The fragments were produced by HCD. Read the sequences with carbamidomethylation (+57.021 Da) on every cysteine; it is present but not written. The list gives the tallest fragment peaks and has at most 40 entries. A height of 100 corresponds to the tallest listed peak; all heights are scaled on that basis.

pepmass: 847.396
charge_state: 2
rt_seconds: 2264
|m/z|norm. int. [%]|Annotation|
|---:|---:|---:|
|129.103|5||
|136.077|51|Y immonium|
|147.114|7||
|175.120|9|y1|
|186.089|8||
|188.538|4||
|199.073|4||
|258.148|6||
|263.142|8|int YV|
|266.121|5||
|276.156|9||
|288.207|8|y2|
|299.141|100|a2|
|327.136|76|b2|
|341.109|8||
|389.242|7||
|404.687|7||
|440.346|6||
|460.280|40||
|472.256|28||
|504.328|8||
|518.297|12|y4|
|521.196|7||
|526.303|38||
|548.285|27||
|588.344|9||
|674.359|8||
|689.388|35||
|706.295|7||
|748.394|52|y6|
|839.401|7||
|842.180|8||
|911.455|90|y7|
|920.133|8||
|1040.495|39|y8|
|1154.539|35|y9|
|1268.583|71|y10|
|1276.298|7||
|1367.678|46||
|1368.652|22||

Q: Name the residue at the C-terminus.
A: Arginine, written R.

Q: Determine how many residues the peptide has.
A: 13 residues long.

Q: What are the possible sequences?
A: YYVNNEYTETELR
Estimated confidence: confident, 99%

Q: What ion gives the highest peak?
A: Peak at m/z 299.141, assigned a2: the first 2 residues (YY), charge 1+, minus CO.

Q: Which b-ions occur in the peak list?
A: b2.